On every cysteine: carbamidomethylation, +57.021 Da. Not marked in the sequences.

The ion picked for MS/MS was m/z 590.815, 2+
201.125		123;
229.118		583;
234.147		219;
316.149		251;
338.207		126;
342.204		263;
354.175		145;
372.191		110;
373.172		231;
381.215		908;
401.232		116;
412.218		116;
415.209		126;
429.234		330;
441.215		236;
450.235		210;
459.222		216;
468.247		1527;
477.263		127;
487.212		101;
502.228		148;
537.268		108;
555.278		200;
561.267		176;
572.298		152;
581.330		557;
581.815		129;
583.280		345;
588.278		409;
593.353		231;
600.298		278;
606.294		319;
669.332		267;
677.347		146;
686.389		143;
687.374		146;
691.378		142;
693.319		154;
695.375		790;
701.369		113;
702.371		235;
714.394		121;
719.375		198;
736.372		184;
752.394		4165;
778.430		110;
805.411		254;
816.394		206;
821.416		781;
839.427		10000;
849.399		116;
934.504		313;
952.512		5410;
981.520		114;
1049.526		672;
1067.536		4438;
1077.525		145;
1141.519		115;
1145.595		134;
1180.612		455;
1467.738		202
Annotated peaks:
* 234.147 = y2
* 381.215 = y3
* 468.247 = y4
* 581.330 = y5
* 695.375 = y6
* 752.394 = y7
* 839.427 = y8
* 952.512 = y9
* 1067.536 = y10
* 229.118 = b2
* 342.204 = b3
* 429.234 = b4
* 600.298 = b6
* 450.235 = y4-H2O
* 821.416 = y8-H2O
* 934.504 = y9-H2O
* 1049.526 = y10-H2O
* 583.280 = b6-NH3
* 201.125 = a2
* 581.815 = parent-H2O++
* 316.149 = internal-DIS
* 372.191 = internal-ISGN
* 373.172 = internal-DISG
Best candidate: IDISGNLSFSK
Confidence: 99%
PTMs: none | Backbone bonds with an ion: 9 of 10 | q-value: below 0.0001

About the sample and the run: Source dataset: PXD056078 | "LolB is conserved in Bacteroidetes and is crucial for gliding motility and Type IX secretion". Sample from Flavobacterium johnsoniae. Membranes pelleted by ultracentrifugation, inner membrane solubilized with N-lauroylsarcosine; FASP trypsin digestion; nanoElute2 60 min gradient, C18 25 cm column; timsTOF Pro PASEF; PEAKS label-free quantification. Digestion: trypsin. Mass spectrometer: timsTOF Pro.